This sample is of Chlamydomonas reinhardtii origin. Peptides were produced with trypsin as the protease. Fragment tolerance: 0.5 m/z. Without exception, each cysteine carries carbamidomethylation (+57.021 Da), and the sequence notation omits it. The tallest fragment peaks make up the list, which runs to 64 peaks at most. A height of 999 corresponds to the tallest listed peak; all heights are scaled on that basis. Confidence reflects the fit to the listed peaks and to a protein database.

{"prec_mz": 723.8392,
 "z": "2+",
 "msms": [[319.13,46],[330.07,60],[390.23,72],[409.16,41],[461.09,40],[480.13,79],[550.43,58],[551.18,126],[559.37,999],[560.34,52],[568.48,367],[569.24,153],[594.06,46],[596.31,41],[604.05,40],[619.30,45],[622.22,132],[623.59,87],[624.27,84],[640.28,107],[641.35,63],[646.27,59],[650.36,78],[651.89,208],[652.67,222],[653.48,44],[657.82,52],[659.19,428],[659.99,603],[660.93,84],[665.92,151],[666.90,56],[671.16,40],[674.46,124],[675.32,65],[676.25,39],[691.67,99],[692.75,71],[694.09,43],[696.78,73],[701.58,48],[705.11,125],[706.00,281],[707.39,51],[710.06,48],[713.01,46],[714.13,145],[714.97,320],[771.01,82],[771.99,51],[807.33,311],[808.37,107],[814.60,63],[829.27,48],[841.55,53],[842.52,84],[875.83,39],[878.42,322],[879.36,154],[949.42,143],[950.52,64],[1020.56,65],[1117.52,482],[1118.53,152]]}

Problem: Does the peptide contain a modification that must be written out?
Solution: No.

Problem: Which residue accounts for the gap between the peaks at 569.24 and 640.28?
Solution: Observed difference: 71.04. Matching residue: alanine (A). Residue mass: 71.04.

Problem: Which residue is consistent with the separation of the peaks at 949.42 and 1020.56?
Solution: Subtraction gives 71.14, which matches the residue mass of alanine (A) (71.04).

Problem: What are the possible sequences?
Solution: EAEPAAASTSAAAGDK - 0.99

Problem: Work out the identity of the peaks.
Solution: 319.13 = y3+ | 390.23 = y4+ | 461.09 = y5+ | 619.30 = y7+ | 807.33 = y9+ | 878.42 = y10+ | 949.42 = y11+ | 1020.56 = y12+ | 1117.52 = y13+ | 559.37 = y13++ | 624.27 = y14++ | 659.19 = y15++ | 330.07 = b3+ | 569.24 = b6+ | 640.28 = b7+ | 409.16 = b4-H2O+ | 480.13 = b5-H2O+ | 551.18 = b6-H2O+ | 622.22 = b7-H2O+ | 714.97 = precursor-H2O++ | 808.37 = y9+ 13C | 879.36 = y10+ 13C | 950.52 = y11+ 13C | 1118.53 = y13+ 13C

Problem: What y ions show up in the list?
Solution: y3, y4, y5, y7, y9, y10, y11, y12, y13, y14 and y15.

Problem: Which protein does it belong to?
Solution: Uncharacterized protein (CHLRE_16g650700v5, A0A2K3CST5), residues 221 to 236.

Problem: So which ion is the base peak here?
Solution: The peak at m/z 559.37 is y13++: the last 13 residues (PAAASTSAAAGDK), charge 2+.

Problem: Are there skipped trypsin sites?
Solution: Missed cleavages: none.